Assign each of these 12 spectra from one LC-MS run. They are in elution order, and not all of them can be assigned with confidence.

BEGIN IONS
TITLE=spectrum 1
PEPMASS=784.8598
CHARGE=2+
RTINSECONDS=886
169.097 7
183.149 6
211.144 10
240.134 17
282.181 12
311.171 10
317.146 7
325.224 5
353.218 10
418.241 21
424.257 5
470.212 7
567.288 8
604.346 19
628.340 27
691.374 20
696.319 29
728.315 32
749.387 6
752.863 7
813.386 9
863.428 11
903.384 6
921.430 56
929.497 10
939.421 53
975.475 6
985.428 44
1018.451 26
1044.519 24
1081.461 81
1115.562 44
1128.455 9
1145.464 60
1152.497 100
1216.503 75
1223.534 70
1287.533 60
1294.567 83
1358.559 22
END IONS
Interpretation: LPAAAC[Carbamidomethyl]GDM[Dioxidation]VM[Oxidation]ASVK [highly likely]
PTMs: carbamidomethylation on C6, dioxidation on M9 and oxidation on M11; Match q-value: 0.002
Peak assignments:
183.149: a2
211.144: b2
240.134: PAA internal
282.181: b3
311.171: PAAA internal
325.224: a4
353.218: b4
424.257: b5
696.319: y14-CH4SO²⁺
728.315: y14²⁺
749.387: y7-CH4SO
752.863: precursor-CH4SO²⁺
813.386: y7
921.430: y9-CH4SO
985.428: y9
1018.451: b10
1081.461: y10-CH4SO
1128.455: y10-NH3
1145.464: y10
1152.497: y11-CH4SO
1216.503: y11
1223.534: y12-CH4SO
1287.533: y12
1294.567: y13-CH4SO
1358.559: y13

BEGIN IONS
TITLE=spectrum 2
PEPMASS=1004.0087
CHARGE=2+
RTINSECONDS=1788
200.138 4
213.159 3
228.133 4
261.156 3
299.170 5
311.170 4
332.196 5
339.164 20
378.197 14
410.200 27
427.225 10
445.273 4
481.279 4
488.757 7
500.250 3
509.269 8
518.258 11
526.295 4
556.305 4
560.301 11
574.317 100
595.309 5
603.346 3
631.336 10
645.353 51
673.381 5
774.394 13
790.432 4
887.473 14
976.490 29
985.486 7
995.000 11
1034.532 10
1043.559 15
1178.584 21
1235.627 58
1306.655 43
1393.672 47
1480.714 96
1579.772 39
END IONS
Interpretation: QVGAAVSSAGGSFLEAPVSGSK picked at isotope +1 [almost certain]
PTMs: none; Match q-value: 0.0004
Peak assignments:
200.138: a2
228.133: b2
261.156: FL internal
299.170: VGAA internal
339.164: b4-NH3
378.197: y4
410.200: b5-NH3
427.225: b5
509.269: b6-NH3
526.295: b6
556.305: y6-H2O
574.317: y6
595.309: b7-H2O
645.353: y7
774.394: y8
887.473: y9
995.000: precursor-NH3²⁺
1034.532: y10
1178.584: y12
1235.627: y13
1306.655: y14
1393.672: y15
1480.714: y16
1579.772: y17

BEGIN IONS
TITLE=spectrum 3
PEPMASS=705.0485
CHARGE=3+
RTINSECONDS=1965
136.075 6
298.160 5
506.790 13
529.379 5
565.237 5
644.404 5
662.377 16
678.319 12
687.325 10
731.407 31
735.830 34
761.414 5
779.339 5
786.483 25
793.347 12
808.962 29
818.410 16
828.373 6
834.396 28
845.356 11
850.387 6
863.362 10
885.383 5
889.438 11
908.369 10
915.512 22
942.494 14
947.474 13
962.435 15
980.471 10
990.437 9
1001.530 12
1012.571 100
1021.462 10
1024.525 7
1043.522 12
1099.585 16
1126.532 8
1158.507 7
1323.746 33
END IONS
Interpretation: KLQDVFPNASPEAADLLKR picked at isotope +1 [highly likely]; KLQDVFPN[Deamidated]ASPEAADLLKR [less likely]
PTMs: none; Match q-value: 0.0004
Peak assignments (top candidate):
506.790: y9²⁺
529.379: y4
644.404: y5
731.407: b6
786.483: y7
915.512: y8
942.494: b8
1012.571: y9

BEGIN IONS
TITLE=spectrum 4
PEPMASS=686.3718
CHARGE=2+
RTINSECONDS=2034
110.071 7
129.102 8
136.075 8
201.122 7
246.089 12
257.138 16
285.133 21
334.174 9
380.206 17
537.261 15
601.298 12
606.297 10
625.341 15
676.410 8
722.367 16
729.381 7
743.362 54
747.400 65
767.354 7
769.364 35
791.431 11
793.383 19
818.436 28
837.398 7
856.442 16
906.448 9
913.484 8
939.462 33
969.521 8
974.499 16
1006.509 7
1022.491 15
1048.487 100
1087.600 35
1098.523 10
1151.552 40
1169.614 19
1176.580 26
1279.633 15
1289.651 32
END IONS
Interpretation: HFLGVAPLTW[Dioxidation]AK [about even]
Peak assignments:
110.071: immonium H
129.102: y1-H2O
201.122: y2-NH3
257.138: a2
285.133: b2
380.206: b3-H2O
537.261: y4
601.298: PLTW[Dioxidation]A internal
625.341: b6
729.381: y6-H2O
747.400: y6
818.436: y7
1087.600: y10

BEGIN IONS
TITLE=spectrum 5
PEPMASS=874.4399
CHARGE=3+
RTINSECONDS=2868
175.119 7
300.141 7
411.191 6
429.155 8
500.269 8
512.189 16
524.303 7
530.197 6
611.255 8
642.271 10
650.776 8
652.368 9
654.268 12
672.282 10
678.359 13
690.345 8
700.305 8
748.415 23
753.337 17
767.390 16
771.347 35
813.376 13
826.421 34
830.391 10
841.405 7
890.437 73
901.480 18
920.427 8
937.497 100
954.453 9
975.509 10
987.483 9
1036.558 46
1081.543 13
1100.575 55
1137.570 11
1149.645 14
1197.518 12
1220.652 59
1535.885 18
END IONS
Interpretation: QEAVEDVPC[Carbamidomethyl]GNTVALVGLDQYITK picked at isotope +2 [highly likely]
PTMs: carbamidomethylation on C9; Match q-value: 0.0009
Peak assignments:
411.191: b4-NH3
429.155: PC[Carbamidomethyl]GN internal
524.303: y4
530.197: PC[Carbamidomethyl]GNT internal
652.368: y5
654.268: b6-H2O
672.282: b6
753.337: b7-H2O
767.390: y6
771.347: b7
937.497: y8
1036.558: y9
1137.570: y21-NH3²⁺
1149.645: y10

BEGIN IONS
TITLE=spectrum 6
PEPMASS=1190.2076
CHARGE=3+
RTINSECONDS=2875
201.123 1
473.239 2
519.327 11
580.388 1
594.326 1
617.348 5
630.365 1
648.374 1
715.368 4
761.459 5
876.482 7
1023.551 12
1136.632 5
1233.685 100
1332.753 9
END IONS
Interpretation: VTIDEENEDEEETEGEEQEVPLFDIEPFKK picked at isotope +2 [more likely than not]; VTIDEEN[Deamidated]EDEEETEGEEQEVPLFDIEPFKK picked at isotope +1 [less likely]
Peak assignments (top candidate):
201.123: b2
473.239: PLFD internal
519.327: y4
617.348: y10²⁺
630.365: y5-H2O
648.374: y5
715.368: PLFDIE internal
761.459: y6
876.482: y7
1023.551: y8
1136.632: y9
1233.685: y10
1332.753: y11

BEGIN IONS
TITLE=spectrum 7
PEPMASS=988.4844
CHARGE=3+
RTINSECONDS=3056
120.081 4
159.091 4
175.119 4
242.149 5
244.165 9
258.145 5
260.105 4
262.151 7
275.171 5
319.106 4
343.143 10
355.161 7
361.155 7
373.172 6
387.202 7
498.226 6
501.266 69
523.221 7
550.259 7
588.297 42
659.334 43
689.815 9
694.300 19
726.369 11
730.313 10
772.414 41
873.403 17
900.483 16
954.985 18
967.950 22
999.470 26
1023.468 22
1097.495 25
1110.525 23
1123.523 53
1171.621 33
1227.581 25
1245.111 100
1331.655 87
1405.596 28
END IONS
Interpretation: VGTDIEDNKC[Carbamidomethyl]SWLIC[Carbamidomethyl]SALQIASPEQK picked at isotope +1 [highly likely]
PTMs: carbamidomethylation on C10 and carbamidomethylation on C15; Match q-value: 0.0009
Peak assignments:
159.091: immonium W
242.149: LQ internal
258.145: b3
275.171: y2
319.106: C[Carbamidomethyl]SA internal
343.143: IC[Carbamidomethyl]S-H2O internal
355.161: b4-H2O
361.155: IC[Carbamidomethyl]S internal
373.172: b4
387.202: SWL internal
501.266: y4
588.297: y5
659.334: y6
694.300: b12-H2O²⁺
730.313: b7
772.414: y7
900.483: y8
1023.468: b18-NH3²⁺
1171.621: y11
1331.655: y12
1405.596: b12

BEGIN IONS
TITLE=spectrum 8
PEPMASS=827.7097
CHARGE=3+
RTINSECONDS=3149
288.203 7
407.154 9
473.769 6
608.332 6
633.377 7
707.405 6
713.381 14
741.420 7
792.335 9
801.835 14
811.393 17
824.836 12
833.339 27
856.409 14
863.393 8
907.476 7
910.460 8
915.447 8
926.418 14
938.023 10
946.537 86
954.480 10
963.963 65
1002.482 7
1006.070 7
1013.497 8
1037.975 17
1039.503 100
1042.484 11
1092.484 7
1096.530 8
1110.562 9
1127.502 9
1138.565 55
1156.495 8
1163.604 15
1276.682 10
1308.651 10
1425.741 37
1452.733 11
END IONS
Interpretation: NEYFPEEVFC[Carbamidomethyl]HEFHLVDLR picked at isotope +1 [about even]; N[Deamidated]EYFPEEVFC[Carbamidomethyl]HEFHLVDLR [less likely]
Peak assignments (top candidate):
288.203: y2
407.154: b3
915.447: y14²⁺
963.963: y15²⁺

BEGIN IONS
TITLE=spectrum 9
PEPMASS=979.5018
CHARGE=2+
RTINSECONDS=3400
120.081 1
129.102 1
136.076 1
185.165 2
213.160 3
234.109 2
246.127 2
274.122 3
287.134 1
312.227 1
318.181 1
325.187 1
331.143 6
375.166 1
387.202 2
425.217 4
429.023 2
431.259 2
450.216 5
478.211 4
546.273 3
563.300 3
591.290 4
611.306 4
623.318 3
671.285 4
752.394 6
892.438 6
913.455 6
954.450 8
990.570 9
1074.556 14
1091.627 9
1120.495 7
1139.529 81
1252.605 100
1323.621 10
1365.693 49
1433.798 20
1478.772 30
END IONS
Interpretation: C[Carbamidomethyl]LGFLILGQSDVIDSYR picked at isotope +2 [almost certain]
PTMs: carbamidomethylation on C1; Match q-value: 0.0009
Peak assignments:
120.081: immonium F
136.076: immonium Y
185.165: VI-CO internal
213.160: VI internal
246.127: a2
274.122: b2
318.181: LGF internal
331.143: b3
425.217: y3
450.216: a4
478.211: b4
563.300: a5
591.290: b5
752.394: y6
954.450: y8
1139.529: y10
1252.605: y11
1365.693: y12
1478.772: y13

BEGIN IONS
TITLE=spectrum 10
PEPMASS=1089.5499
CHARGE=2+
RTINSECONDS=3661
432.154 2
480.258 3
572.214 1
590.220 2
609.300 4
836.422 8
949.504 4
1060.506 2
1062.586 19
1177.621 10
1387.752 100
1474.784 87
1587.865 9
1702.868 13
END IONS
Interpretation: ASMGQDISPIDLINIESFAR picked at isotope +1 [almost certain]
PTMs: none; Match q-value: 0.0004
Peak assignments:
432.154: MGQD internal
480.258: y4
572.214: b6-H2O
590.220: b6
609.300: y5
836.422: y7
949.504: y8
1062.586: y9
1177.621: y10
1387.752: y12
1474.784: y13
1587.865: y14

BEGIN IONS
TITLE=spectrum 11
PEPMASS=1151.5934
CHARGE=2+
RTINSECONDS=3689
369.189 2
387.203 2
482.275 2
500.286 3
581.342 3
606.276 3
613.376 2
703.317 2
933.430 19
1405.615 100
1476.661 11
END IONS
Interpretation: LSWLLVLAPPYDTPEGTSADR picked at isotope +1 [highly likely]
PTMs: none; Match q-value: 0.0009
Peak assignments:
369.189: b3-H2O
387.203: b3
482.275: b4-H2O
500.286: b4
606.276: y6
613.376: b5
703.317: y13²⁺
933.430: y9
1405.615: y13
1476.661: y14

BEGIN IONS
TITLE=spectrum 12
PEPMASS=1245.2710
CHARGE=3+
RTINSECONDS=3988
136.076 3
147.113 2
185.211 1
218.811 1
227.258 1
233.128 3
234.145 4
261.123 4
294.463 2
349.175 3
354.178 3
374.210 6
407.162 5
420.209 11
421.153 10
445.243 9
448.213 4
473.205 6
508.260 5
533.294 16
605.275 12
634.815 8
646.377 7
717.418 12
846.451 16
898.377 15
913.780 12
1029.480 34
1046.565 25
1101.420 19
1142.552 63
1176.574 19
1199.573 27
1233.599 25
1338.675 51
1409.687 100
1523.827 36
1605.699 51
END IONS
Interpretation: EIHQFC[Carbamidomethyl]TLLGYGADAIC[Carbamidomethyl]PYLAYESLEALIADSK picked at isotope +2 [highly likely]
PTMs: carbamidomethylation on C6 and carbamidomethylation on C17; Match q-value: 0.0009
Peak assignments:
136.076: immonium Y
147.113: y1
233.128: PY-CO internal
234.145: y2
261.123: PY internal
349.175: y3
374.210: PYL internal
420.209: y4
421.153: C[Carbamidomethyl]PY internal
445.243: PYLA internal
508.260: b4
533.294: y5
646.377: y6
717.418: y7
846.451: y8
898.377: b7-H2O
1029.480: b8
1046.565: y10
1142.552: b9
1176.574: y22-H2O²⁺
1199.573: b10
1338.675: y12

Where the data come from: organism=Polytomella sp. SAG 198.80. Sample conditions: strain: SAG 198.80; material: cells; medium: HAP medium with acetate (1 gC/L); time: exponential growth phase. The peptides result from digestion with trypsin. Spectra from Q Exactive HF.